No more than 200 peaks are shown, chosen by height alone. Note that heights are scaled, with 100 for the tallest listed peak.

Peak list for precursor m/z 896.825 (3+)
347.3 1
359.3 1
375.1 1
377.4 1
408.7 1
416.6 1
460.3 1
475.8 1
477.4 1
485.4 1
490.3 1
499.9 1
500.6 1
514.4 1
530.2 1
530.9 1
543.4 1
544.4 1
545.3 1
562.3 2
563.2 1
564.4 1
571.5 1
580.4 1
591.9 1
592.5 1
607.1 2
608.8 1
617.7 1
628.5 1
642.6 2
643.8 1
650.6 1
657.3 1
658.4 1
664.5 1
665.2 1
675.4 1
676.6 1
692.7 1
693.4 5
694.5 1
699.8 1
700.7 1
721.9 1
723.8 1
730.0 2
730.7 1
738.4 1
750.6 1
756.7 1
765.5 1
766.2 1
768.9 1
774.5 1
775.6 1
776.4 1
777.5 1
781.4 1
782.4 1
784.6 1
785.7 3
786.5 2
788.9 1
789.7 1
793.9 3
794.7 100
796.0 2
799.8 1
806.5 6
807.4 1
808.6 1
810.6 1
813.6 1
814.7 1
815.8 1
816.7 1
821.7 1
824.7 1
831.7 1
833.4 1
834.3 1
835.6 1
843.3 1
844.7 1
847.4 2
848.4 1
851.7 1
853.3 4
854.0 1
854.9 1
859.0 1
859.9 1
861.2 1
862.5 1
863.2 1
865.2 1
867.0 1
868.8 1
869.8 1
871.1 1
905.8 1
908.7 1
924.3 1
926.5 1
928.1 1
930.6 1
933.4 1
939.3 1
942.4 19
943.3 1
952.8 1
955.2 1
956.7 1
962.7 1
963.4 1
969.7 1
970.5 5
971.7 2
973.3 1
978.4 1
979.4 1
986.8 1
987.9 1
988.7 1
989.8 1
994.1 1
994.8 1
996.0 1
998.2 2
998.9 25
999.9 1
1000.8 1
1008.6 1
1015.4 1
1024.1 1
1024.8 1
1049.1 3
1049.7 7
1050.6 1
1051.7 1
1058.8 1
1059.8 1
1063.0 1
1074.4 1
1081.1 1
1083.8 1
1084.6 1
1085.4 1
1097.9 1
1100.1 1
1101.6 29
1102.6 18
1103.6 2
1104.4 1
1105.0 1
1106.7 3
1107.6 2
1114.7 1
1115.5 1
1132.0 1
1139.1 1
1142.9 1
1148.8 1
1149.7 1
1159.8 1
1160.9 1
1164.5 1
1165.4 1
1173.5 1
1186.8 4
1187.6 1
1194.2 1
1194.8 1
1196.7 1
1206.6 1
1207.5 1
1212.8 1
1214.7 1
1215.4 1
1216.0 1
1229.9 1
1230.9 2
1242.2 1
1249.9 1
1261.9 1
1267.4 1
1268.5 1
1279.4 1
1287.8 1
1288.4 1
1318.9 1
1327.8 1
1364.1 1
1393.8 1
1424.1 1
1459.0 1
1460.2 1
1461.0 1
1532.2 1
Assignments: 693.4 (y6) | 806.5 (y7 +I) | 1101.6 (y10 +PVV) | 730.0 (y11²⁺ +K(tmt)) | 794.7 (b13²⁺) | 942.4 (b16²⁺ +PVV) | 998.9 (b17²⁺ +I) | 1049.1 (b18²⁺ +T) | 1106.7 (b19²⁺ +D) | 1186.8 (b20²⁺ +C(cam)) | 785.7 (b13-H2O²⁺) | 694.5 (y6+i) | 807.4 (y7+i) | 1102.6 (y10+i)
Call: (tmt)-IEAVGSGSGATAK(tmt)PVVITDC(cam)GQL
Est. probability: 99%
Mods: a TMT 6/10/11-plex tag on the N-terminus, a TMT 6/10/11-plex tag on K13 and carbamidomethylation on C20; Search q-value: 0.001; Source protein: Peptidyl-prolyl cis-trans isomerase (PCAL00307_LOCUS17464, A0A7S4A347); Observed mass: 2687.453 Da; Stretches of unproven order: I1-A12, P14-V16, G21-L23

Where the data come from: In terms of species, the sample is from Pelagomonas calceolata. Cell pellets lysed, proteins reduced, alkylated, trypsin digested, C18 desalted, TMT10plex labelled with pooled reference channels, five sets fractionated by high-pH C18 and analysed on an LTQ Orbitrap Velos. The sample: strain: CCMP1756; material: cells; medium: Aquil synthetic seawater; mixed conditions: iron replete, deplete and resupply at high and low light, day and night, plus pooled reference; fraction: 10. Peptides were generated by digestion with trypsin. The fragmentation method was CID, and the measurements were made on LTQ Orbitrap Velos. Fragment tolerance: 0.5 m/z.